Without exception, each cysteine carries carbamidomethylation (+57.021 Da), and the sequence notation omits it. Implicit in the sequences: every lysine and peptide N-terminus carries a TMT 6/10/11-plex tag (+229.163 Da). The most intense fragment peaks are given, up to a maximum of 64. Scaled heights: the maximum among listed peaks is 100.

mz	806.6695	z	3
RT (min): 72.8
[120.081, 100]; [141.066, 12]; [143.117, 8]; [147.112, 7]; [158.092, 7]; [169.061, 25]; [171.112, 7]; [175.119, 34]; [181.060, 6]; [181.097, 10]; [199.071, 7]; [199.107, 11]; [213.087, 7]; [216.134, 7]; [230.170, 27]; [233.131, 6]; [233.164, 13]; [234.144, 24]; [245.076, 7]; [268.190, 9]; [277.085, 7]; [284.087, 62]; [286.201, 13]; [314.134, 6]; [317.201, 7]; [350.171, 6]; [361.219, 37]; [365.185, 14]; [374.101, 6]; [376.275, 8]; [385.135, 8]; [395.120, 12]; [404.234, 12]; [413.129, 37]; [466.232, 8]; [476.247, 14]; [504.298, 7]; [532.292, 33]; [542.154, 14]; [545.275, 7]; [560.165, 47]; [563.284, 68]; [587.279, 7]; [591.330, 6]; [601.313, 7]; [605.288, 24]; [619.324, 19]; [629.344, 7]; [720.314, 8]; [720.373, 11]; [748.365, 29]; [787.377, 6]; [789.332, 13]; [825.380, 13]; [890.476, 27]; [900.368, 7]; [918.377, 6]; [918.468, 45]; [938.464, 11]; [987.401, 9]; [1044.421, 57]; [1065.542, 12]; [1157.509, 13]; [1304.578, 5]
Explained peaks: Imm-F at 120.081, y(1)-NH3 at 158.092, y(1) at 175.119, tag ion at 230.170, b(1) at 317.201, y(3) at 361.219, b(2) at 404.234, y(4) at 476.247, a(3) at 504.298, b(3) at 532.292, y(5)-H2O at 587.279, a(4) at 591.330, b(4)-H2O at 601.313, y(5) at 605.288, b(4) at 619.324, y(6) at 720.314, a(5) at 720.373, b(5) at 748.365, b(6)-H2O at 787.377, y(7)-H3PO4 at 789.332, a(7) at 890.476, y(8)-H3PO4 at 918.377, b(7) at 918.468, b(8) at 1065.542
Leading candidate: SSQSEGIFLGS[Phospho]ES[Phospho]DEDSVR
Confidence in the match: near certain, 99%
Modifications: phosphorylation on S11 and phosphorylation on S13; Molecular formula: C90[13C]4H151N24[15N]O45P2; Precursor error: -0.4 ppm; Explained intensity: 45%; Backbone bonds with an ion: 12 of 18; From protein: Histone-lysine N-methyltransferase SETD2 (SETD2, Q9BYW2); Protein positions: 311-329; Taxon: Homo sapiens

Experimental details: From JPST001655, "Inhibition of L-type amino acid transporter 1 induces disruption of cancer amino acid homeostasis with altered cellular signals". Source species: Homo sapiens. Sample conditions: material: biliary tract cancer cells; strain: KKU-100; time: 15 min; extract: Fe(III)-IMAC phosphopeptide enrichment. Proteins were subjected to digestion with trypsin. Instrument of acquisition: Q Exactive.